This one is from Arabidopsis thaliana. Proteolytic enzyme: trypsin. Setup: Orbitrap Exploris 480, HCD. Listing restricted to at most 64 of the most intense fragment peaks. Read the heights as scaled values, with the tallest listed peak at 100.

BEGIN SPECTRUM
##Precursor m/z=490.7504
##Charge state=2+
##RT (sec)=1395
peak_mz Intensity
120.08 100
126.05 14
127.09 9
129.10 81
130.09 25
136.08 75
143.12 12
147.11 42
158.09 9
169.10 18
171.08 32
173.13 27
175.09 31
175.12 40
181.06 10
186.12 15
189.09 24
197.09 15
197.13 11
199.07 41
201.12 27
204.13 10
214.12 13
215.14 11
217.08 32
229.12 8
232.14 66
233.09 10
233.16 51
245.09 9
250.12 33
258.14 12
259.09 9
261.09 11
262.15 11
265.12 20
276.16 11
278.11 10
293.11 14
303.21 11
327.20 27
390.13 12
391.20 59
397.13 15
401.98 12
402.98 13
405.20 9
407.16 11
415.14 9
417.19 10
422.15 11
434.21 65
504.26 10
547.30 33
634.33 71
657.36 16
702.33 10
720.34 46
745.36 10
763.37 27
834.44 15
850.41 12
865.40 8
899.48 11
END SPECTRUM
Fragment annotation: 120.08 is imm(F), 129.10 is y(1)-H2O+, 130.09 is y(1)-NH3+, 147.11 is y(1)+, 233.16 is a(2)+, 258.14 is y(2)-H2O+, 276.16 is y(2)+, 405.20 is y(3)+, 504.26 is y(4)+, 702.33 is y(6)-H2O+, 720.34 is y(6)+
Possible peptides:
  FISEVEEK, probability 99%
PTMs: none | Elemental formula: C44H69N9O16 | Calculated mass: 979.4862 Da | Explained intensity: 26% | Order not fixed by the main ion series: F1-I2, S3-E4